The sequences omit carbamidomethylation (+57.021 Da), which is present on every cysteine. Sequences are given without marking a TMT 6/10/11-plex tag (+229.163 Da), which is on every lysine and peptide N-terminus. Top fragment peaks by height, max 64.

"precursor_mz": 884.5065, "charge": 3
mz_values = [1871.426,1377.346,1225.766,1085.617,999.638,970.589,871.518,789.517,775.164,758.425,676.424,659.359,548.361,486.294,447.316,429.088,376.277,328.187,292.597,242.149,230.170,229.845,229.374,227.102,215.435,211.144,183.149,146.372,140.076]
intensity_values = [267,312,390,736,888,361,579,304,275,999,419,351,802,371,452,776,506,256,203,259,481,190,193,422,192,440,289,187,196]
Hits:
1. ISDNVLVDINNPEPLIQTAK (0.99)
PTMs: only the fixed ones
Precursor mass error: +1.1 ppm
Intensity explained: 74%
Bonds covered: 12 of 19
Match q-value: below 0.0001
Measured neutral mass: 2650.498 Da
Fragment ions:
y1	376.277
y2	447.316
y3	548.361
y4	676.424
y5	789.517
y7	999.638
y9	1225.766
b4	659.359
b5	758.425
b6	871.518
b7	970.589
b8	1085.617
int(PL-CO)	183.149
int(PL)	211.144
int(PE)	227.102
int(IQ)	242.149
int(LVD)	328.187
tag ion	230.170

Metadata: The sample was obtained from Rattus norvegicus. RIPA lysis, TCEP reduction, iodoacetamide alkylation, methanol/chloroform precipitation, trypsin/LysC digestion, TMT10plex labelling and pooling, TiO2 phosphopeptide enrichment; nano RP-LC MS/MS on an LTQ Orbitrap Elite with C18 PepMap columns. Proteins were digested with trypsin. The instrument used was LTQ Orbitrap Elite.